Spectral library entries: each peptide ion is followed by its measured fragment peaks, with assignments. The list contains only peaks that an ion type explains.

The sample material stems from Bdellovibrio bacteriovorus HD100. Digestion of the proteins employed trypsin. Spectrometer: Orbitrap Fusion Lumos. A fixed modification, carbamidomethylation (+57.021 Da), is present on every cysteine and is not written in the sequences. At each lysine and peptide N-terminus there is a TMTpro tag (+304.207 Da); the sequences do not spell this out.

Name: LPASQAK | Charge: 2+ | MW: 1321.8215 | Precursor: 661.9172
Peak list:
(305.214 233) (cleaved tag)
(384.187 28) (internal PASQ)
(390.303 416) (a1)
(418.298 841) (b1)
(444.758 31) (y6-NH3++)
(451.320 261) (y1)
(453.273 54) (y6++)
(455.226 30) (internal PASQA)
(522.358 160) (y2)
(586.391 54) (b3)
(650.416 50) (y3)
(652.914 24) (p-H2O++)
(673.424 24) (b4)
(737.448 112) (y4)
(801.479 48) (b5)
(808.486 64) (y5)
(872.521 64) (b6)
(887.525 35) (y6-H2O)
(888.513 28) (y6-NH3)
(905.537 999) (y6)
Match confidence: 99%

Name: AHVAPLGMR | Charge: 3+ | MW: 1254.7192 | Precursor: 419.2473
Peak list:
(110.071 369) (imm(H))
(175.119 96) (y1)
(183.149 89) (internal PL-CO)
(211.144 37) (internal PL)
(257.159 733) (b2++)
(268.165 76) (internal VAP)
(287.162 134) (y5++)
(289.133 29) (y2-NH3)
(305.214 123) (cleaved tag)
(306.693 142) (b3++)
(342.212 41) (b4++)
(346.154 82) (y3-NH3)
(348.256 117) (a1)
(363.180 175) (y3)
(376.251 972) (b1)
(459.237 52) (y4-NH3)
(476.264 227) (y4)
(485.315 161) (a2)
(513.311 999) (b2)
(556.290 110) (y5-NH3)
(573.317 913) (y5)
(584.383 19) (a3)
(612.376 63) (b3)
(627.329 39) (y6-NH3)
(644.354 478) (y6)
(683.415 23) (b4)
(743.423 138) (y7)
(880.486 18) (y8)
Match confidence: 99%

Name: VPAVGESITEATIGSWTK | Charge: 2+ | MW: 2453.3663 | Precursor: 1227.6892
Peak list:
(305.214 82) (cleaved tag)
(376.288 359) (a1)
(404.282 999) (b1)
(451.319 187) (y1)
(552.368 250) (y2)
(572.372 195) (b3)
(671.441 95) (b4)
(738.441 172) (y3)
(825.482 92) (y4)
(882.494 355) (y5)
(995.587 99) (y6)
(1167.673 174) (y8)
(1397.761 95) (y10)
(2051.101 226) (y17)
Match confidence: 99%

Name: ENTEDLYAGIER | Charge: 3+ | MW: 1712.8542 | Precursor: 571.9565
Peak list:
(136.076 415) (imm(Y))
(175.119 231) (y1)
(207.113 52) (internal YA-CO)
(235.107 60) (internal YA)
(245.077 57) (internal ED)
(287.135 131) (y2-NH3)
(292.129 83) (internal YAG)
(304.161 46) (y2)
(305.215 93) (cleaved tag)
(346.124 64) (internal TED)
(371.193 47) (internal AGIE)
(406.262 39) (a1)
(417.246 64) (y3)
(434.257 475) (b1)
(457.239 34) (y4-NH3)
(474.267 603) (y4)
(520.306 45) (a2)
(528.278 52) (y5-NH3)
(545.304 999) (y5)
(548.300 511) (b2)
(621.353 101) (a3)
(631.337 190) (b3-H2O)
(649.347 311) (b3)
(691.341 65) (y6-NH3)
(708.367 752) (y6)
(778.391 103) (b4)
(821.450 170) (y7)
(875.406 78) (b5-H2O)
(893.416 967) (b5)
(936.478 363) (y8)
(989.477 36) (b6-NH3)
(1006.496 165) (b6)
(1065.525 36) (y9)
Match confidence: 99%